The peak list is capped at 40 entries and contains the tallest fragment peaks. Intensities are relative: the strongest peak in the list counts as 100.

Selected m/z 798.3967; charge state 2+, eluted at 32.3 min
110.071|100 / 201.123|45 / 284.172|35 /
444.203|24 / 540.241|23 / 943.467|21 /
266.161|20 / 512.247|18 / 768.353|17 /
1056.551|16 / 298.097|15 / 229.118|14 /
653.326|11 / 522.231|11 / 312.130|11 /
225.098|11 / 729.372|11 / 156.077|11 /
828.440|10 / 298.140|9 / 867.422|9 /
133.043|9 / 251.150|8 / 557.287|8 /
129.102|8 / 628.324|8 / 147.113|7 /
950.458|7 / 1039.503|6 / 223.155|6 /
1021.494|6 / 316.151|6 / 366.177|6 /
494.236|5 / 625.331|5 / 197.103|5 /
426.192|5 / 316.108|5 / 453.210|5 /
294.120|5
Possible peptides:
#1 DISSHLDVTALC[Carbamidomethyl]HK, high, 99%
PTMs: carbamidomethylation on C12
Monoisotopic mass: 1594.7773 Da
Backbone bonds with an ion: 11 of 13
From protein: cGMP-specific 3',5'-cyclic phosphodiesterase (PDE5A, O76074)
Organism: Homo sapiens
Order taken from the database: D1-I2, S4-H5
Labelled peaks:
- y1, 147.113
- y2, 284.172
- y3, 444.203
- y4, 557.287
- y5, 628.324
- y6, 729.372
- y7, 828.440
- y8, 943.467
- y9, 1056.551
- b2, 229.118
- b3, 316.151
- b5, 540.241
- b6, 653.326
- b7, 768.353
- b8, 867.422
- b10, 1039.503
- y1-18, 129.102
- y2-18, 266.161
- y3-18, 426.192
- b3-18, 298.140
- b5-18, 522.231
- b9-18, 950.458
- b10-18, 1021.494
- a2, 201.123
- a5, 512.247
- a6, 625.331
- internal-SH-28, 197.103
- internal-HL-28, 223.155
- internal-SH, 225.098
- internal-HL, 251.150
- internal-SSH-18, 294.120
- internal-C[Carbamidomethyl]H, 298.097
- internal-SSH, 312.130
- internal-HLD, 366.177
- internal-SHLD, 453.210
- H immonium, 110.071
- C(cam) immonium, 133.043

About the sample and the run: Species sampled: Homo sapiens. Recorded for this sample: clinical group: histologically normal; time: adult; material: platelets; extract: basic reversed-phase peptide fractionation; method: basic reversed-phase fractionation, LTQ Orbitrap Velos; fraction: 11. The proteins were cleaved with trypsin. Fragmentation by HCD.